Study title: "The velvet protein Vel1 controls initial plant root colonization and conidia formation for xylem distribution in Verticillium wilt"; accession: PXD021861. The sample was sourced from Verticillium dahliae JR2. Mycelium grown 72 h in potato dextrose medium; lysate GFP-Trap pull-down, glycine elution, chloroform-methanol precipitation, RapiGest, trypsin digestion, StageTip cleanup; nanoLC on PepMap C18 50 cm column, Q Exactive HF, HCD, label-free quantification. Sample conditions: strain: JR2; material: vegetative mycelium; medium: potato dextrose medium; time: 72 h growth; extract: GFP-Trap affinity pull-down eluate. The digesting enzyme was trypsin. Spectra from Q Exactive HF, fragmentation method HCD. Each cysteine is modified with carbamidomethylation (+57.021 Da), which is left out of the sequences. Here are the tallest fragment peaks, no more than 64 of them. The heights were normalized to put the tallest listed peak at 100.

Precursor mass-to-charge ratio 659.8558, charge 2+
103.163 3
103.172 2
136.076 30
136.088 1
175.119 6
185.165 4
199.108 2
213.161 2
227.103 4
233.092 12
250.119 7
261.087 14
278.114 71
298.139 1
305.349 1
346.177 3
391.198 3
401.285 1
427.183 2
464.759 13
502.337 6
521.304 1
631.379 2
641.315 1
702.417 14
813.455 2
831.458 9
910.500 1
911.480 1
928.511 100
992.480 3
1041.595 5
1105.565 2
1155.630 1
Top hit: YNIPEAETIIR
Confidence: almost certain, 99%
Other possibilities: nothing close
Monoisotopic mass: 1317.6929 Da; Precursor mass error: +3.2 ppm; From protein: Saccharopine dehydrogenase [NADP(+), L-glutamate-forming] (BJF96_g1439, A0A2J8FL64); Position in protein: 233-243; Observed mass: 1317.697 Da; Residues whose order the peaks leave open: none
Assigned peaks:
136.076 imm(Y)
175.119 y1
199.108 internal PE-28
227.103 internal PE
250.119 a2
261.087 b2-17
278.114 b2
298.139 internal PEA
391.198 b3
401.285 y3
427.183 internal PEAE
464.759 y8(2+)
502.337 y4
521.304 y9(2+)
631.379 y5
641.315 internal PEAETI
702.417 y6
813.455 y7-18
831.458 y7
910.500 y8-18
911.480 y8-17
928.511 y8
1041.595 y9
1155.630 y10